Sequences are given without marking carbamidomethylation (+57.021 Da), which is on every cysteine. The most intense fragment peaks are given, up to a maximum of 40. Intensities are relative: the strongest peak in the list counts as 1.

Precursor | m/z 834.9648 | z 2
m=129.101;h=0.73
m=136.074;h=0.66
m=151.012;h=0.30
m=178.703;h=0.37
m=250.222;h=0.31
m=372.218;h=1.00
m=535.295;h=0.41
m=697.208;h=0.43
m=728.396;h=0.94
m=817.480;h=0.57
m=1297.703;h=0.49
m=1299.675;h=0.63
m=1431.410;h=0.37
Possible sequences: {"KQIPDRPLWYPGAK": "low"}
Neutral mass: 1667.915 Da
What each peak is: {"372.218": "y4", "535.295": "y5", "1299.675": "y11", "1297.703": "b10", "129.101": "y1-H2O", "817.480": "b7-H2O", "136.074": "imm. Y"}

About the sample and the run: The study identifies Nicotiana benthamiana proteins that bind RNA fragments or signal sequences involved in selective small-RNA accumulation. RNA baits were used to trap interacting proteins, which were then identified by LC-MS/MS. RNA-centric pull-down of plant proteins with RNA fragment baits; proteomic LC-MS/MS on an Orbitrap Exploris 480. Recorded for this sample: organism: Nicotiana benthamiana. Protease used: trypsin. For these measurements the instrument was Orbitrap Exploris 480 and fragmentation was done by HCD.